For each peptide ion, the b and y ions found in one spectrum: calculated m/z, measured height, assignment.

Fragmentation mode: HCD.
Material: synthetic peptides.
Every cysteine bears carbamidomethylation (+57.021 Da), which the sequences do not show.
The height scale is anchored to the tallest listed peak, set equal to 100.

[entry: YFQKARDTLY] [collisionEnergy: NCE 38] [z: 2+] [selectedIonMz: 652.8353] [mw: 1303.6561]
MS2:
182.081 = 27 = y1
295.165 = 6 = y2
311.139 = 21 = b2
396.213 = 5 = y3
455.233 = 11 = b7²⁺
667.341 = 14 = y5
738.378 = 62 = y6
866.473 = 98 = y7
909.458 = 7 = b7
994.532 = 100 = y8
1010.505 = 8 = b8
1141.600 = 21 = y9

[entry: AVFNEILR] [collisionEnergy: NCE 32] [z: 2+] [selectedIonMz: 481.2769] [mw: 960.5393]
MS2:
171.113 = 31 = b2
175.119 = 16 = y1
288.203 = 16 = y2
318.181 = 2 = b3
322.690 = 1 = y5²⁺
396.224 = 3 = y6²⁺
401.287 = 18 = y3
432.224 = 1 = b4
445.758 = 1 = y7²⁺
530.330 = 24 = y4
561.267 = 1 = b5
644.373 = 48 = y5
674.351 = 1 = b6
791.441 = 100 = y6
890.509 = 2 = y7

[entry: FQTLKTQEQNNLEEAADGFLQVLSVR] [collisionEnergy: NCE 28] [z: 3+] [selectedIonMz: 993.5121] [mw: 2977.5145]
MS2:
175.119 = 33 = y1
274.187 = 21 = y2
276.134 = 16 = b2
361.219 = 100 = y3
474.303 = 72 = y4
490.266 = 25 = b4
573.372 = 45 = y5
701.430 = 70 = y6
723.373 = 11 = b12²⁺
787.894 = 25 = b13²⁺
814.515 = 59 = y7
1018.604 = 83 = y9
1133.631 = 90 = y10
1204.668 = 99 = y11
1275.706 = 69 = y12
1332.654 = 15 = b11
1404.748 = 43 = y13

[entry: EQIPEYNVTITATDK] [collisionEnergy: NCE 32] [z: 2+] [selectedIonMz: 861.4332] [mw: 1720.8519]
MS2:
147.113 = 2 = y1
258.108 = 100 = b2
262.140 = 4 = y2
363.187 = 6 = y3
371.193 = 9 = b3
434.225 = 5 = y4
535.272 = 16 = y5
597.288 = 1 = b5
648.356 = 8 = y6
676.341 = 24 = y12²⁺
732.883 = 3 = y13²⁺
749.404 = 21 = y7
760.351 = 1 = b6
848.472 = 6 = y8
962.515 = 9 = y9
973.463 = 1 = b8
1074.510 = 1 = b9
1125.579 = 14 = y10
1254.621 = 5 = y11
1351.674 = 54 = y12
1464.758 = 3 = y13

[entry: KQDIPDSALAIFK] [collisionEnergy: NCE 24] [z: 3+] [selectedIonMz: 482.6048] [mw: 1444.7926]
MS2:
147.113 = 24 = y1
294.181 = 24 = y2
296.197 = 10 = y5²⁺
372.188 = 8 = b3
392.695 = 11 = b7²⁺
407.265 = 27 = y3
478.302 = 95 = y4
481.271 = 39 = y9²⁺
484.756 = 8 = b9²⁺
485.272 = 100 = b4
520.275 = 7 = b10²⁺
591.386 = 89 = y5
662.424 = 25 = y6
697.352 = 39 = b6
749.456 = 36 = y7
784.384 = 20 = b7
855.421 = 31 = b8
864.483 = 20 = y8

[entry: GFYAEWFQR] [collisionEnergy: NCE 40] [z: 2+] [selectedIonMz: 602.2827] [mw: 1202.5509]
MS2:
175.119 = 100 = y1
205.097 = 29 = b2
303.178 = 19 = y2
368.160 = 18 = b3
450.246 = 34 = y3
636.325 = 66 = y4
765.368 = 48 = y5
836.405 = 64 = y6
999.468 = 31 = y7

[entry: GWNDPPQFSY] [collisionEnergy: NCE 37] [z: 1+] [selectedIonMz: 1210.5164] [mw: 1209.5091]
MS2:
182.081 = 12 = y1
244.108 = 41 = b2
269.113 = 18 = y2
358.151 = 9 = b3
416.182 = 7 = y3
473.178 = 8 = b4
544.240 = 4 = y4
570.231 = 8 = b5
641.293 = 35 = y5
667.283 = 3 = b6
738.346 = 100 = y6
795.342 = 4 = b7
942.410 = 3 = b8

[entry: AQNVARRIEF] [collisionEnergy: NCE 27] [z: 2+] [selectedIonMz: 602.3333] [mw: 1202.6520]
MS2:
166.086 = 37 = y1
200.103 = 37 = b2
295.129 = 7 = y2
314.146 = 20 = b3
398.730 = 27 = b7²⁺
413.214 = 6 = b4
445.764 = 5 = y7²⁺
455.272 = 8 = b8²⁺
502.785 = 8 = y8²⁺
519.794 = 100 = b9²⁺
564.314 = 12 = y4
566.815 = 6 = y9²⁺
640.353 = 8 = b6

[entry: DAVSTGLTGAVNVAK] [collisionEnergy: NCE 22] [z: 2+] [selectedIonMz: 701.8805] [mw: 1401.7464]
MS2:
147.113 = 9 = y1
187.071 = 35 = b2
218.150 = 18 = y2
286.140 = 62 = b3
317.218 = 6 = y3
373.172 = 27 = b4
431.261 = 21 = y4
474.219 = 7 = b5
515.798 = 7 = y11²⁺
530.330 = 13 = y5
531.241 = 13 = b6
559.314 = 28 = y12²⁺
601.367 = 10 = y6
608.848 = 26 = y13²⁺
644.325 = 23 = b7
658.388 = 79 = y7
745.373 = 23 = b8
759.436 = 94 = y8
802.394 = 1 = b9
872.520 = 28 = y9
873.431 = 5 = b10
929.541 = 89 = y10
972.500 = 7 = b11
1030.589 = 50 = y11
1117.621 = 100 = y12
1185.611 = 10 = b13
1216.690 = 4 = y13
1256.648 = 4 = b14

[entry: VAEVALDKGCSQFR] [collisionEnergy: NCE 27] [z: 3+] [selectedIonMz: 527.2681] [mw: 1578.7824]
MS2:
171.113 = 36 = b2
175.119 = 2 = y1
300.155 = 27 = b3
322.187 = 2 = y2
399.224 = 5 = b4
441.716 = 7 = y7²⁺
470.261 = 2 = b5
499.230 = 19 = y8²⁺
522.263 = 1 = b10²⁺
537.278 = 4 = y4
555.772 = 25 = y9²⁺
591.290 = 79 = y10²⁺
640.824 = 56 = y11²⁺
705.346 = 100 = y12²⁺
740.864 = 69 = y13²⁺
754.330 = 16 = y6
882.425 = 5 = y7
997.452 = 5 = y8
1110.536 = 2 = y9
1181.573 = 1 = y10

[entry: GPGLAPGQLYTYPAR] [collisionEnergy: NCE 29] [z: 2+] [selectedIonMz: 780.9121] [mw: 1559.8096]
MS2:
155.081 = 7 = b2
175.119 = 2 = y1
212.103 = 15 = b3
246.156 = 1 = y2
325.187 = 9 = b4
343.209 = 9 = y3
396.224 = 28 = b5
493.277 = 1 = b6
506.267 = 5 = y8²⁺
506.272 = 5 = y4
550.298 = 1 = b7
583.304 = 15 = y10²⁺
607.320 = 7 = y5
618.822 = 8 = y11²⁺
675.364 = 1 = y12²⁺
678.357 = 1 = b8
752.401 = 1 = y14²⁺
770.383 = 10 = y6
791.441 = 1 = b9
883.467 = 7 = y7
954.504 = 1 = b10
1011.526 = 2 = y8
1055.552 = 1 = b11
1068.547 = 6 = y9
1165.600 = 100 = y10
1218.615 = 1 = b12
1236.637 = 22 = y11
1349.721 = 1 = y12
1406.743 = 3 = y13